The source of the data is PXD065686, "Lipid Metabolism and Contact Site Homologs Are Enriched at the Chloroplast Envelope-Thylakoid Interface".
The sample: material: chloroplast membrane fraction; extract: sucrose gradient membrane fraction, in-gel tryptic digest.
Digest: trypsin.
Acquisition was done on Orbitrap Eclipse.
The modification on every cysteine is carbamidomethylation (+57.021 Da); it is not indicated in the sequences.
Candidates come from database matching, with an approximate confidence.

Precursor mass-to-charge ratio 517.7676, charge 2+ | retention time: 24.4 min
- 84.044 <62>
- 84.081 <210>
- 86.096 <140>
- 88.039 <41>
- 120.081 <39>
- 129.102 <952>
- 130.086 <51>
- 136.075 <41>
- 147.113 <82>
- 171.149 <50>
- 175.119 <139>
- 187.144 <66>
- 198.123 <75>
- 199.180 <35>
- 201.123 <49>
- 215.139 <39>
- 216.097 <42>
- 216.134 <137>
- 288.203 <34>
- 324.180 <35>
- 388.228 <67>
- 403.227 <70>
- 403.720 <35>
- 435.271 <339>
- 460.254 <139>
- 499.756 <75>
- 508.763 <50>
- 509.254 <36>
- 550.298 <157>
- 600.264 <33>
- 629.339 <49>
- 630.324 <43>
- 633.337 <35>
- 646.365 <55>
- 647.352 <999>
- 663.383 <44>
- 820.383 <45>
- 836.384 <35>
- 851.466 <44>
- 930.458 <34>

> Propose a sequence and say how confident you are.
DGSKPN(deam)FLR
How sure: 99%

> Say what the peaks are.
imm K-NH3 (84.081); imm L/I (86.096); a1 (88.039); imm F (120.081); y1 (175.119); int(SK-H2O) (198.123); int(SK) (216.134); y2 (288.203); y5++ (324.180); y6++ (388.228); y3 (435.271); y8++ (460.254); precursor-H2O++ (508.763); precursor-NH3++ (509.254); y4 (550.298); b6 (600.264); y5-NH3 (630.324); y5 (647.352)

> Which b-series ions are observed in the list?
b6.

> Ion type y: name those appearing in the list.
y1, y2, y3, y4, y5, y6 and y8.

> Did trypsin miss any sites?
It has none.